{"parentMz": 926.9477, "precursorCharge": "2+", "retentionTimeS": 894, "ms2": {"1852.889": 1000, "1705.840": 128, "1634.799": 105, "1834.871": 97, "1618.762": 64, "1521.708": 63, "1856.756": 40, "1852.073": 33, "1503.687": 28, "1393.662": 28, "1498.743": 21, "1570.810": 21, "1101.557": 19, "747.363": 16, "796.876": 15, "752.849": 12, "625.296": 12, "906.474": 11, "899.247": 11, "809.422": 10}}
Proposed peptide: QLLNNM[Oxidation]RSQYEQLAE
Est. probability: 0.90
Elemental formula: C77H125N23O28S; Share of listed intensity explained: 81%; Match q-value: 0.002; Source protein: Keratin, type I cytoskeletal 10 (KRT10, P13645); Taxon: Homo sapiens; Observed mass: 1851.881 Da; Termini: one end was not made by the enzyme
Fragment annotation: 752.849 is b12-NH3++; 1101.557 is b9+; 1393.662 is b11+; 1503.687 is b12-H2O+; 1521.708 is b12+; 1570.810 is b13-CH4SO+; 1634.799 is b13+; 1705.840 is b14+; 1852.889 is p+

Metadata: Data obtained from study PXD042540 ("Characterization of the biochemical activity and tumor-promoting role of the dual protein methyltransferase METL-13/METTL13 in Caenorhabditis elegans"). The material is from Caenorhabditis elegans. Mixed-stage worm extracts; EEF-1A enriched on strong cation exchange spin columns, gel band (~50 kDa) excised, in-gel chymotrypsin or Glu-C digestion, C18 desalting; nanoLC-MS/MS on Q Exactive or timsTOF Pro. The proteins underwent Glu-C digestion.